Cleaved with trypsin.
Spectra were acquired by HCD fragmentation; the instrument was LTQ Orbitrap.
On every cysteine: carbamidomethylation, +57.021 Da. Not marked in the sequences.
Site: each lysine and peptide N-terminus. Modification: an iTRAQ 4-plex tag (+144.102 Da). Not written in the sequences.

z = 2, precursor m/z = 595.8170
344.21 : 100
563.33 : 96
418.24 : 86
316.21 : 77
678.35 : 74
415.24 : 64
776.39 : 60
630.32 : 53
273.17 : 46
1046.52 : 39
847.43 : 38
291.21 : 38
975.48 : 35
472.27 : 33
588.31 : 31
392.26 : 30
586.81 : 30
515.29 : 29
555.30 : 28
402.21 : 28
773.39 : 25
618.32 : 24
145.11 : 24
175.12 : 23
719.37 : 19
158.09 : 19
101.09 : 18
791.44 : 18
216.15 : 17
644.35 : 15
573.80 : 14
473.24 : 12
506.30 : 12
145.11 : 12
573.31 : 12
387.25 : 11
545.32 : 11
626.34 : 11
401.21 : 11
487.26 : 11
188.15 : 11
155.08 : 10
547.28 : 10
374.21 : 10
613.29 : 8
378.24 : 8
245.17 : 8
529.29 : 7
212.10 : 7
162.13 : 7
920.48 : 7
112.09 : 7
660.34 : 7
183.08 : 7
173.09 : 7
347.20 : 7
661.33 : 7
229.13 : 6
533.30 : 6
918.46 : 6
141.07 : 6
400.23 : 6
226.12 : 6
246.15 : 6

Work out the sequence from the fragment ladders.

For precursor m/z 595.8170 and charge 2+: neutral mass 1189.619 Da.

y series, read from the C-terminus, beginning at water plus a proton (19.018):
y1 175.12: +156.10 = R
y2 246.15: +71.03 = A
y3 347.20: +101.05 = T
y4 418.24: +71.04 = A
y5 547.28: +129.04 = E
y6 618.32: +71.04 = A
y7 719.37: +101.05 = T
y8 776.39: +57.02 = G
y9 847.43: +71.04 = A
y10 918.46: +71.03 = A
y11 975.48: +57.02 = G
Mass difference, last y ion to MH+: 215.15 = A with the terminal +144.10

Reading the b ions from the N-terminus, with a proton (1.007) as the start:
b1 216.15: +215.14 = A with the terminal +144.10
b2 273.17: +57.02 = G
b3 344.21: +71.04 = A
b4 415.24: +71.03 = A
b5 472.27: +57.03 = G
b6 573.31: +101.04 = T
b7 644.35: +71.04 = A
b8 773.39: +129.04 = E

Assigned peptide AGAAGTAEATAR, theoretical mass 1189.617 Da.

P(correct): 99%
Annotated peaks: 112.09 -> R-NH3 immonium | 145.11 -> whole tag | 155.08 -> int. TA-H2O | 158.09 -> y1-NH3 | 173.09 -> int. TA | 175.12 -> y1 | 188.15 -> a1 | 216.15 -> b1 | 229.13 -> y2-NH3 | 245.17 -> a2 | 246.15 -> y2 | 273.17 -> b2 | 316.21 -> a3 | 344.21 -> b3 | 347.20 -> y3 | 387.25 -> a4 | 400.23 -> y4-H2O | 401.21 -> y4-NH3 | 415.24 -> b4 | 418.24 -> y4 | 472.27 -> b5 | 545.32 -> a6 | 547.28 -> y5 | 555.30 -> b6-H2O | 573.31 -> b6 | 586.81 -> precursor-H2O++ | 618.32 -> y6 | 626.34 -> b7-H2O | 644.35 -> b7 | 719.37 -> y7 | 773.39 -> b8 | 776.39 -> y8 | 847.43 -> y9 | 918.46 -> y10 | 975.48 -> y11